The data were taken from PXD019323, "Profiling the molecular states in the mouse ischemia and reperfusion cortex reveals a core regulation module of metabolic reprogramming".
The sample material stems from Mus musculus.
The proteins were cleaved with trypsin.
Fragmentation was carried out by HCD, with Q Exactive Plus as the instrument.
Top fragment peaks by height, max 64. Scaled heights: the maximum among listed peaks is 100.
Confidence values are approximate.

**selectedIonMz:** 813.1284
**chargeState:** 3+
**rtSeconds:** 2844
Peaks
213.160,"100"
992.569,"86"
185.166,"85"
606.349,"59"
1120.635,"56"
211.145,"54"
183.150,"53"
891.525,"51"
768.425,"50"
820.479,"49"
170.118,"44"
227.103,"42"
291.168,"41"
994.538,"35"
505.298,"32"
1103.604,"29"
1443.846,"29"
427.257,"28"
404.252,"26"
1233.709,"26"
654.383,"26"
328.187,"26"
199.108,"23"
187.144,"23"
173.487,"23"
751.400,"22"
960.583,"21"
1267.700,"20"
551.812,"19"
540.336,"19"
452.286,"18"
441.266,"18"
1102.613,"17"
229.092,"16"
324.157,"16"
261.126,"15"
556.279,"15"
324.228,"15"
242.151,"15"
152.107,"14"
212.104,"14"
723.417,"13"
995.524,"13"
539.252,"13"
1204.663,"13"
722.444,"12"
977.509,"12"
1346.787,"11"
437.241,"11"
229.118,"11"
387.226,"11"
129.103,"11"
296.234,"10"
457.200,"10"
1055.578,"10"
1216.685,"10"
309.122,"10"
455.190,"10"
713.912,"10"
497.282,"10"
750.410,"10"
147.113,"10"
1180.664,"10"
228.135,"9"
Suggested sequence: VLVDINNPEPLIQTAK[hydroxyisobutyryl]TTLGSK (strong)
Modified residues: hydroxyisobutyrylation on K16 | Chemical formula: C108H185N27O36 | Share of listed intensity explained: 81% | Bond coverage: 18 of 21 | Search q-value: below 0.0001 | Protein: T-complex protein 1 subunit epsilon (Cct5, P80316) | Residues: 155-176 | Taxon: Mus musculus | Observed mass: 2436.363 Da
Annotation: [(213.160, "b2"), (992.569, "y9"), (185.166, "a2"), (606.349, "y6"), (1120.635, "y10"), (211.145, "int. PL"), (183.150, "int. PL-CO"), (891.525, "y8"), (768.425, "b7"), (820.479, "y7"), (227.103, "int. PE"), (291.168, "y3"), (994.538, "b9"), (505.298, "y5"), (1103.604, "y10-NH3"), (1443.846, "y13"), (427.257, "b4"), (404.252, "y4"), (1233.709, "y11"), (654.383, "b6"), (328.187, "int. LVD"), (199.108, "int. PE-CO"), (751.400, "b7-NH3"), (551.812, "y10-H2O^2"), (540.336, "b5"), (452.286, "int. PLIQ"), (1102.613, "b20^2"), (229.092, "int. NN"), (324.157, "int. PEP"), (324.228, "int. PLI"), (242.151, "int. IQ"), (212.104, "int. NP"), (1204.663, "b11"), (977.509, "b9-NH3"), (1346.787, "y12"), (437.241, "int. PEPL"), (229.118, "int. DI"), (387.226, "y4-NH3"), (129.103, "y1-H2O"), (1216.685, "y11-NH3"), (455.190, "int. NNPE"), (713.912, "y13-NH3^2"), (750.410, "b7-H2O"), (147.113, "y1"), (228.135, "int. IN")]